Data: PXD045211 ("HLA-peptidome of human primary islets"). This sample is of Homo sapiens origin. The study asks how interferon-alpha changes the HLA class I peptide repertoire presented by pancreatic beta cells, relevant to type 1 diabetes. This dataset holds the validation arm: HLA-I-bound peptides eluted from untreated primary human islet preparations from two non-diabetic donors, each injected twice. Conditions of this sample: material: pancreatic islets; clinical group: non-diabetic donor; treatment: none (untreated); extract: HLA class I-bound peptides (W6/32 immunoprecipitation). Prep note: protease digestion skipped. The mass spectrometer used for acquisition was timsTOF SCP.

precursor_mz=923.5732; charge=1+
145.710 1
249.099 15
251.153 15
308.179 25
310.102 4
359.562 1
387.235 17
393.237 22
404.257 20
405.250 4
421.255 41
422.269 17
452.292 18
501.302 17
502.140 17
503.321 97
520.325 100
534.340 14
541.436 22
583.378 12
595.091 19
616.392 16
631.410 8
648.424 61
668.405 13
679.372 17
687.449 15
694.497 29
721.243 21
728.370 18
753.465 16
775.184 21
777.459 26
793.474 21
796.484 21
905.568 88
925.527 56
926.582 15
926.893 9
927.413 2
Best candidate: LGHLVKEK
Est. probability: 0.99
Alternative assignments: none
Mods: none | Formula: C42H74N12O11 | Share of listed intensity explained: 55% | Cleavages seen: 6 of 7 | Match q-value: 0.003 | Organism: Homo sapiens | Neutral mass: 922.566 Da
Fragment assignments:
251.15	internal HL
308.18	b3
404.26	y3
421.26	b4
503.32	y4
520.33	b5
616.39	y5
631.41	b6-NH3
648.42	b6
753.47	y6
777.46	b7
793.47	y7-NH3
905.57	precursor-H2O